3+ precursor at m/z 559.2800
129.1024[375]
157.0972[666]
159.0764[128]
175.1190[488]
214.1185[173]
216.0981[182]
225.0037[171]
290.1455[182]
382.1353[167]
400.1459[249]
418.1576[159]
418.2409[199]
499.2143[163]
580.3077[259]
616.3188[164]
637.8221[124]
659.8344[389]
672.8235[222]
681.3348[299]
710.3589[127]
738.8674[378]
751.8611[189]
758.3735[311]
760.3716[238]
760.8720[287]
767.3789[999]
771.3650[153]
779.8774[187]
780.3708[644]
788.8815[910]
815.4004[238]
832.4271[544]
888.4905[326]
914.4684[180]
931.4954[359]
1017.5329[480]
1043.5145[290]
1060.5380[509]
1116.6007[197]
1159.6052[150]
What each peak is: 175.1190 [y1+]; 290.1455 [y2+]; 418.2409 [y3+]; 832.4271 [y6+]; 931.4954 [y7+]; 1060.5380 [y8+]; 1159.6052 [y9+]; 580.3077 [y9++]; 637.8221 [y10++]; 681.3348 [y11++]; 760.3716 [y13++]; 788.8815 [y14++]; 157.0972 [b2+]; 214.1185 [b3+]; 815.4004 [y6-NH3+]; 914.4684 [y7-NH3+]; 1043.5145 [y8-NH3+]; 672.8235 [y11-NH3++]; 751.8611 [y13-NH3++]; 779.8774 [y14-H2O++]; 780.3708 [y14-NH3++]; 499.2143 [b6-H2O+]; 129.1024 [a2+]; 159.0764 [int(GT)]; 216.0981 [int(GGT)]; 760.8720 [y13++ isotope]
Sequence: VGGTSDVEVNEK(+43.01)KDR - 0.75 or another sequence or form - 0.25
Precursor neutral mass: 1674.818 Da

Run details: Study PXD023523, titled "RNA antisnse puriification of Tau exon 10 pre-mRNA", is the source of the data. Derived from Homo sapiens. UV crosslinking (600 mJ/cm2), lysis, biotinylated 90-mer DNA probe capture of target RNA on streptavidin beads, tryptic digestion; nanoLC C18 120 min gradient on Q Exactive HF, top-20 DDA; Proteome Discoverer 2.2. Sample conditions: strain: SH-SY5Y; material: cells; genotype: stably expressing Tau minigene; treatment: GAPDH mRNA probe pull-down (control); extract: RNA antisense purification after UV crosslinking. Digestion of the proteins employed trypsin. Acquisition: HCD on Q Exactive HF.